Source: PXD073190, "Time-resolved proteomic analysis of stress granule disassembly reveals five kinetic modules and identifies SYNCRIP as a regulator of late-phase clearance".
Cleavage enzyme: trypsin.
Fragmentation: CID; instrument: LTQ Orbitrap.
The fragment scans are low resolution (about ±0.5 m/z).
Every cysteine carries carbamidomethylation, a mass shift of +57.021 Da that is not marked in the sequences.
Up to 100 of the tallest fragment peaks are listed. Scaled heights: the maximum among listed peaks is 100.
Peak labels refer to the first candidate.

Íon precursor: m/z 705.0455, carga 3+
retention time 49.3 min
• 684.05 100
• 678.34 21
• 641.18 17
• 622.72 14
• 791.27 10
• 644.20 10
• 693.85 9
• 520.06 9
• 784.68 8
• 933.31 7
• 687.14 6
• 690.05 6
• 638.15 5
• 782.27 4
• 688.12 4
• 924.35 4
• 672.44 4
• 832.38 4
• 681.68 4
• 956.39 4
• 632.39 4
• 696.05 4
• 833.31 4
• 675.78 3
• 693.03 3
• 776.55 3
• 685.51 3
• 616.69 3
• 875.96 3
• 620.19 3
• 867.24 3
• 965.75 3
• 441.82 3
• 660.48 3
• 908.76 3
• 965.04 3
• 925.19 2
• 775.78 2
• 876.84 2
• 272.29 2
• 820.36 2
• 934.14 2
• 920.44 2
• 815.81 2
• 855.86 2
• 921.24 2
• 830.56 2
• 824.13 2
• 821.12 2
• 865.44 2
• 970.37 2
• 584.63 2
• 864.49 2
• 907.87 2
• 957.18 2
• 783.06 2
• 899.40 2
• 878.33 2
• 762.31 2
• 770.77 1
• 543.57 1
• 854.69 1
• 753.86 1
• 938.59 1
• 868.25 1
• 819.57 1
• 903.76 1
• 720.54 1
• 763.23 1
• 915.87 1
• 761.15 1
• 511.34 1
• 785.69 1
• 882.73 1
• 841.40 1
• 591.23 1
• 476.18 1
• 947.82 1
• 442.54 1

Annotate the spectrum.
672.44 = y5, 520.06 = y8(2+), 641.18 = y10(2+), 791.27 = y13(2+), 965.04 = y16(2+), 920.44 = b16(2+)

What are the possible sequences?
ALNSM(ox)GQDLERPLELRVR
Conf.: confident